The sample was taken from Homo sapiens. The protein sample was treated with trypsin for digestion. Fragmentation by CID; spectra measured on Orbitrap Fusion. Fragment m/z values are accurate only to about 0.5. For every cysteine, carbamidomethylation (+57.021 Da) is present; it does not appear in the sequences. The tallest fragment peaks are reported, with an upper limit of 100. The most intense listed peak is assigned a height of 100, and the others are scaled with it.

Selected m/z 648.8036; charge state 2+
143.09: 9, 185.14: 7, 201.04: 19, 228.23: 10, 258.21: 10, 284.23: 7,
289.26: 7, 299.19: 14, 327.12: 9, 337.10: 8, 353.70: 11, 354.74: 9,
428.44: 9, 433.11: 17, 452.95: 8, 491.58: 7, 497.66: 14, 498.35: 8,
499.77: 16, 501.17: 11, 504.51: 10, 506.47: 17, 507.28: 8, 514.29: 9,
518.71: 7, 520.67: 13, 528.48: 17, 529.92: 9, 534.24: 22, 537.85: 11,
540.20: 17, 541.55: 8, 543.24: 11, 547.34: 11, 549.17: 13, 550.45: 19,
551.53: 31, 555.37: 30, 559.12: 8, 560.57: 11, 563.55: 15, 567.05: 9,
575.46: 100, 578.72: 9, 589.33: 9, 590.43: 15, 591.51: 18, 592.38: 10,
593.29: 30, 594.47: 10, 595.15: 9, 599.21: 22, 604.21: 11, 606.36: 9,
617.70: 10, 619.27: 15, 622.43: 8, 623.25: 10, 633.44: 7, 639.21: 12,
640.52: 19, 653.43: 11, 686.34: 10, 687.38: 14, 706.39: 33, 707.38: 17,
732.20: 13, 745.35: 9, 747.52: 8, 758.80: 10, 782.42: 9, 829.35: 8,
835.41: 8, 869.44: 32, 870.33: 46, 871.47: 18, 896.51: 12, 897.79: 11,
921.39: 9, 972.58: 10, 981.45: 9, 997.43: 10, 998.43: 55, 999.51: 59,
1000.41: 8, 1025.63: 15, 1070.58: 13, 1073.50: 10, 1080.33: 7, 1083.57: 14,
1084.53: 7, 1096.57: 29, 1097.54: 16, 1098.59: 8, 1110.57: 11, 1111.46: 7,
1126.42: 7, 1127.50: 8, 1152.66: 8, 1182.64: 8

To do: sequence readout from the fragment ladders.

At charge 2+, a precursor m/z of 648.8036 gives a neutral mass of 1295.593 Da.

y series, read from the C-terminus, starting from water plus a proton (19.018):
y2 289.26: +270.24 = tentatively N + R, order unknown
y4 433.11: +143.85 = tentatively G + S, order unknown
y5 593.29: +160.18 = C(+57.02)
y6 706.39: +113.10 = L/I
y7 869.44: +163.05 = Y
y8 998.43: +128.99 = E
y9 1126.42: +127.99 = K/Q
Going from the last y ion to the whole peptide (MH+): 170.18 = tentatively A + V, or G + L/I, order unknown

The b series is read from the N-terminus and starts from a proton (1.007):
b? 299.19: +298.18 = an unresolved gap
b? 921.39: +622.20 = an unresolved gap
Subtract the last b ion from the whole peptide (MH+, less water): 357.20 = an unresolved gap

b 921.39 plus y 433.11 differs from the neutral mass plus two protons by 56.89 = G
b 921.39 plus y 289.26 differs from the neutral mass plus two protons by 86.96 = S

That gives [gap 170.18](K/Q)EYLCGS[gap 270.24]; these steps do not settle the rest. I and L are not distinguished.

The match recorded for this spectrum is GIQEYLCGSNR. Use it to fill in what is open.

Gap 170.18 -> GI (170.106)
Gap 270.24 -> NR (270.144)
Peptide mass: 1295.593 Da (calculated).

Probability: 99%
Labelled peaks:
  143.09 a2
  289.26 y2
  299.19 b3
  353.70 y6 2+
  433.11 y4
  499.77 y8 2+
  593.29 y5
  594.47 y5 13C
  686.34 b6-H2O
  687.38 b6-NH3
  706.39 y6
  707.38 y6 13C
  869.44 y7
  921.39 b8
  981.45 y8-NH3
  998.43 y8
  1126.42 y9